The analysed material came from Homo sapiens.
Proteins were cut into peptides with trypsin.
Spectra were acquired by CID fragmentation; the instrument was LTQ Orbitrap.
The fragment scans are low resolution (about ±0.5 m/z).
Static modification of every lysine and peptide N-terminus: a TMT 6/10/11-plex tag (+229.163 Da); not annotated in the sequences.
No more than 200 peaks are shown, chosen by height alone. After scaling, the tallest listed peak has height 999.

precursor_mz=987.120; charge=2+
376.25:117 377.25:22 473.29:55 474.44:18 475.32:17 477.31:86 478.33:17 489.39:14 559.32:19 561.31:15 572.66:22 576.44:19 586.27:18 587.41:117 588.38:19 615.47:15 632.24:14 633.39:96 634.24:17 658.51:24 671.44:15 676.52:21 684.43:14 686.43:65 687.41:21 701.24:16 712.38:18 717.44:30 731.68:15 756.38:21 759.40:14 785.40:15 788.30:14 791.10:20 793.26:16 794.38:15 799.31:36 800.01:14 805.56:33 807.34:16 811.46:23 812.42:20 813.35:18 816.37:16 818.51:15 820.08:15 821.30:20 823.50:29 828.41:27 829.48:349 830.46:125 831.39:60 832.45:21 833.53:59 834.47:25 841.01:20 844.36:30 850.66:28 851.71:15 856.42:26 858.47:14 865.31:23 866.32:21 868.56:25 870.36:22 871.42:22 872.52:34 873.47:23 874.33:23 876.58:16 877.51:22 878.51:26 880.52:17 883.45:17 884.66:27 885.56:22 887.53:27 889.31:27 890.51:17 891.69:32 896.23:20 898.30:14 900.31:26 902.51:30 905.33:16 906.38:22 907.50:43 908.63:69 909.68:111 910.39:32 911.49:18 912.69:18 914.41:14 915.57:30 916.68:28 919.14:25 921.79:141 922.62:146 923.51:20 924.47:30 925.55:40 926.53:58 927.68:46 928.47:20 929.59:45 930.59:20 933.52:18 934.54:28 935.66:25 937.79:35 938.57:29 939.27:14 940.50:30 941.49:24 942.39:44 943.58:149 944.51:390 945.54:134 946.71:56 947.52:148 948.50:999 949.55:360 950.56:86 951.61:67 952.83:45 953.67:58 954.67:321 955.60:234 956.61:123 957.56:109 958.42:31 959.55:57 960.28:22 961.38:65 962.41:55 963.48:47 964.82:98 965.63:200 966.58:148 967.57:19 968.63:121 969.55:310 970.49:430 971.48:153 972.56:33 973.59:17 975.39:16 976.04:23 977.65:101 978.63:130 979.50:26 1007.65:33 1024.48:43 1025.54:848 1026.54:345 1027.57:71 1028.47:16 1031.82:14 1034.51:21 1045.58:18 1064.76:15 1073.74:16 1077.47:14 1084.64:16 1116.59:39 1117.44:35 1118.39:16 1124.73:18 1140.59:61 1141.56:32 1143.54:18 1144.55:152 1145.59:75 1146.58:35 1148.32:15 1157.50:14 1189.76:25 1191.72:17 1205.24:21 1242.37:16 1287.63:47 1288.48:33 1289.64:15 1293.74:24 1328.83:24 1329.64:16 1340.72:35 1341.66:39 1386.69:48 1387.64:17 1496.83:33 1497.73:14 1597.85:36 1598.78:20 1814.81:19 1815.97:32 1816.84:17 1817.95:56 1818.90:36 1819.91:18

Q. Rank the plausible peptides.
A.
* KVFDPVPVGVTK | near certain, 99%

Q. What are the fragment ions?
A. 376.25 = y1; 377.25 = y1 isotope; 477.31 = y2; 478.33 = y2 isotope; 587.41 = b1; 588.38 = b1 isotope; 633.39 = y4; 634.24 = y4 isotope; 658.51 = a2; 686.43 = b2; 687.41 = b2 isotope; 805.56 = a3; 811.46 = y6-H2O; 829.48 = y6; 830.46 = y6 isotope; 833.53 = b3; 834.47 = b3 isotope; 948.50 = b4; 949.55 = b4 isotope; 1007.65 = y8-H2O; 1025.54 = y8; 1026.54 = y8 isotope; 1140.59 = y9; 1141.56 = y9 isotope; 1144.55 = b6; 1145.59 = b6 isotope; 1287.63 = y10; 1288.48 = y10 isotope; 1340.72 = b8; 1386.69 = y11; 1387.64 = y11 isotope; 1496.83 = b10; 1497.73 = b10 isotope; 1597.85 = b11; 1598.78 = b11 isotope

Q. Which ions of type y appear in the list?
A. y1, y2, y4, y6, y8, y9, y10 and y11.

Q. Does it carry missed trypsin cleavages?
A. 1 altogether: after K1.

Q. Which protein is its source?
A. ATP-dependent RNA helicase A (DHX9, Q08211), residues 697 to 708.

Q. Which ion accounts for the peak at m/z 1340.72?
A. The signal at m/z 1340.72 corresponds to b8, namely the first 8 residues (KVFDPVPV), charge 1+.